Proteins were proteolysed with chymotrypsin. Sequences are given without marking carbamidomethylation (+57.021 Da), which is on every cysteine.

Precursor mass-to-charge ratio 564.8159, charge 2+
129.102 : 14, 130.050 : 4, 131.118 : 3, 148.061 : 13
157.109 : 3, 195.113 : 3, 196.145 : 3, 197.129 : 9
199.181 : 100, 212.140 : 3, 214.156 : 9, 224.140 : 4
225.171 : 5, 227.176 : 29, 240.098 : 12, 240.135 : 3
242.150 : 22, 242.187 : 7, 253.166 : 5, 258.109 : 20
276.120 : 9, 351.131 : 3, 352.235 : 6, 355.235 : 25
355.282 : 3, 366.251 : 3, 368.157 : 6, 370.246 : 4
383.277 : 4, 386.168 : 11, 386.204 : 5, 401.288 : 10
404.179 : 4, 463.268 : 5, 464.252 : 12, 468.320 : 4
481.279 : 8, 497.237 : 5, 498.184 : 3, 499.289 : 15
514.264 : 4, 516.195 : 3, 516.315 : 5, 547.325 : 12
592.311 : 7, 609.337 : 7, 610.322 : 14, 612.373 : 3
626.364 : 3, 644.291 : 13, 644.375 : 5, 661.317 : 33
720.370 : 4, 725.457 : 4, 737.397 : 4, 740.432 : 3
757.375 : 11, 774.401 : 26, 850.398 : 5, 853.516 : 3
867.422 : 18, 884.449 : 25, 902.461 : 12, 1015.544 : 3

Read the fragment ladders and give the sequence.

The precursor ion at m/z 564.8159 carries charge 2+, so its neutral mass is 1127.617 Da.

y series, reading in from the C-terminus, initial value water plus a proton (19.018):
y1 148.061: +129.043 = E
y2 276.120: +128.059 = Q
y3 404.179: +128.059 = Q
y5 661.317: +257.138 = a gap (could be E + K, or R + T, in either order)
y6 774.401: +113.084 = L/I
y7 902.461: +128.060 = Q
y8 1015.544: +113.083 = L/I
Subtracting the last y ion from MH+: 113.08 = L/I

b series, read from the N-terminus, starting from a proton (1.007):
b2 227.176: +226.169 = possibly L/I + L/I
b3 355.235: +128.059 = Q
b4 468.320: +113.085 = L/I
b6 725.457: +257.137 = a gap (could be E + K, or R + T, in either order)
b7 853.516: +128.059 = Q
From the final b ion to the full peptide (MH+, water subtracted): 257.10 = a gap (could be A + W, or C(+57.02) + P, or E + Q, in either order)

Result: LLQL<gap 257.137>QQE, incomplete where a mass is shown. I and L are not distinguished.

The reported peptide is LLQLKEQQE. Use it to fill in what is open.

257.137 Da is KE, whose residues add up to 257.138.
Whole peptide: calculated 1127.619 Da, measured 1127.617.

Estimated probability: 99%
Annotation:
* 199.181 = a2
* 661.317 = y5
* 227.176 = b2
* 774.401 = y6
* 355.235 = b3
* 884.449 = y7-H2O
* 242.150 = int. LQ
* 258.109 = y2-H2O
* 499.289 = int. QLKE
* 148.061 = y1
* 644.291 = y5-NH3
* 902.461 = y7
* 757.375 = y6-NH3
* 386.168 = y3-H2O
* 276.120 = y2
* 214.156 = int. LQ-CO
* 242.187 = int. LK
* 386.204 = int. KEQ
* 130.050 = y1-H2O
* 404.179 = y3
* 370.246 = int. QLK
* 725.457 = b6
* 468.320 = b4
* 514.264 = int. KEQQ
* 1015.544 = y8
* 853.516 = b7
* 516.195 = y4-NH3